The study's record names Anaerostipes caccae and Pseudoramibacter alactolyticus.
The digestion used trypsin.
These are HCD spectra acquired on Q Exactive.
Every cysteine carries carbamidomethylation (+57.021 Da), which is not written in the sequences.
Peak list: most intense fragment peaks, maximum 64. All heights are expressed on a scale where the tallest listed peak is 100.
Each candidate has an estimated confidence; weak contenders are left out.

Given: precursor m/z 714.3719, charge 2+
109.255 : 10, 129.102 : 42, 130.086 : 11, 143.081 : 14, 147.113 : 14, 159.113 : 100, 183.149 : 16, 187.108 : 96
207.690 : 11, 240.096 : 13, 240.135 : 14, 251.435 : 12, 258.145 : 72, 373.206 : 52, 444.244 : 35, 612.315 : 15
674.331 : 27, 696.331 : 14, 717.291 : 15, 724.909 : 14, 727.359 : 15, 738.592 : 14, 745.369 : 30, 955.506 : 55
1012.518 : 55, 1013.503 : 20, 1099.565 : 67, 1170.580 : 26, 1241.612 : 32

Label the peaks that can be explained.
[(159.11, "a2+"), (187.11, "b2+"), (258.15, "b3+"), (1099.57, "y11+"), (955.51, "y9+"), (1012.52, "y10+"), (373.21, "y3+"), (129.10, "y1-H2O+"), (444.24, "y4+"), (745.37, "y7+"), (674.33, "y6+"), (1170.58, "y12+"), (727.36, "y7-H2O+"), (612.32, "y13-H2O++"), (147.11, "y1+"), (240.14, "b3-H2O+"), (143.08, "internal AA"), (130.09, "y1-NH3+")]

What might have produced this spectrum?
SVAASGPIATEAPEK [confident, 99%]

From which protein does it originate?
Uncharacterized protein (HMP0721_1224, E6MGU1, Pseudoramibacter alactolyticus), residues 403 to 417.

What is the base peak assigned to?
At m/z 159.113: a2+, corresponding to the first 2 residues (SV), charge 1+, minus CO.

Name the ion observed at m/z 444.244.
At m/z 444.244: y4+, corresponding to the last 4 residues (APEK), charge 1+.